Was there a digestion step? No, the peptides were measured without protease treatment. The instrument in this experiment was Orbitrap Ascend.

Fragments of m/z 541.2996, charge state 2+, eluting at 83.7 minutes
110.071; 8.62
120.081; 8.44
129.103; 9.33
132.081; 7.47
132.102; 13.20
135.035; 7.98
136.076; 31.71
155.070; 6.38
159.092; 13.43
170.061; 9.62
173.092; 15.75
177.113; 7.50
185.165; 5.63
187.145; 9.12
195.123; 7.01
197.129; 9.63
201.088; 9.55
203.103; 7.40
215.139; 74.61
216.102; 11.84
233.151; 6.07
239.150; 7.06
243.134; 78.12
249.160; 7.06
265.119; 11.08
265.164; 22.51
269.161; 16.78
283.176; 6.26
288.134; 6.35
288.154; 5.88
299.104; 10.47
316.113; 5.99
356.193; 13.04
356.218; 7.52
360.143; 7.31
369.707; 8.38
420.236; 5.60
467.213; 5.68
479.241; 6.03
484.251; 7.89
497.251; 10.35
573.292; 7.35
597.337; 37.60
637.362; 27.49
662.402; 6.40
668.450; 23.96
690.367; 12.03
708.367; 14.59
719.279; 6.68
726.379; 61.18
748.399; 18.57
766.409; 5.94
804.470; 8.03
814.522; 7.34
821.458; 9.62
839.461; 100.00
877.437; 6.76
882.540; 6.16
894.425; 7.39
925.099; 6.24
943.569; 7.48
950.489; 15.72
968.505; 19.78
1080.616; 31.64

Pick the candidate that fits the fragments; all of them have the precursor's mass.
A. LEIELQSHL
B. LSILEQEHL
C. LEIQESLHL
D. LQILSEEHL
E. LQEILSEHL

Chosen: A (LEIELQSHL). Count the b and y ions that match: 12 for A, 4 for B, 9 for C, 4 for D and 4 for E.

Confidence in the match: 0.99
Interpreted peaks:
- 110.071: immonium H
- 132.102: y1
- 215.139: a2
- 243.134: b2
- 269.161: y2
- 356.193: y3
- 356.218: b3
- 420.236: y7++
- 484.251: y4
- 597.337: y5
- 708.367: y6-H2O
- 726.379: y6
- 821.458: y7-H2O
- 839.461: y7
- 950.489: b8
- 968.505: y8